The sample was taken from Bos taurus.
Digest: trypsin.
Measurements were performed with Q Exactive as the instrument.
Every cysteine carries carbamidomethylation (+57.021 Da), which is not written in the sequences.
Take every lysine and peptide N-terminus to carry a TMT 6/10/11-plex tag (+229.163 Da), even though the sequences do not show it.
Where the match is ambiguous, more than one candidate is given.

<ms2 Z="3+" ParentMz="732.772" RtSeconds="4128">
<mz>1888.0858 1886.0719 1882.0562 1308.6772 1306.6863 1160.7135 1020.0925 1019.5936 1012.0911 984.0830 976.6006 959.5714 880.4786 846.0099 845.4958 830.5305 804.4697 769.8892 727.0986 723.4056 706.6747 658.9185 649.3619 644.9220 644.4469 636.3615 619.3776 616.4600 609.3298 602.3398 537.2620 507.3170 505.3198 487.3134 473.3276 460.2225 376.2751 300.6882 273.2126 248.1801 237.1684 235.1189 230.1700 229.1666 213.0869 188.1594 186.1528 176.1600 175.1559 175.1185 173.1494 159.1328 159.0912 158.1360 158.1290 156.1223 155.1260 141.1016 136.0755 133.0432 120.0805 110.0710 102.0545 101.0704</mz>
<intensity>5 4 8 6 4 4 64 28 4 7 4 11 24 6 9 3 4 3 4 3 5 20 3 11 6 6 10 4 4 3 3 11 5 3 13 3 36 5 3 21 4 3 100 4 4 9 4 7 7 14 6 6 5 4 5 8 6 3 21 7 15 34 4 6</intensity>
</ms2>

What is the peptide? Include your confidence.
GKWEKPFEMK
Estimated confidence: 0.99

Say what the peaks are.
y1: 376.2751
y2: 507.3170
y3: 636.3615
y5: 880.4786
y6(2+): 619.3776
b2: 644.4469
b3: 830.5305
b4: 959.5714
b5(2+): 658.9185
b8(2+): 845.4958
a2: 616.4600
precursor-NH3(3+): 727.0986
imm E: 102.0545
imm F: 120.0805
imm W: 159.0912
whole tag: 230.1700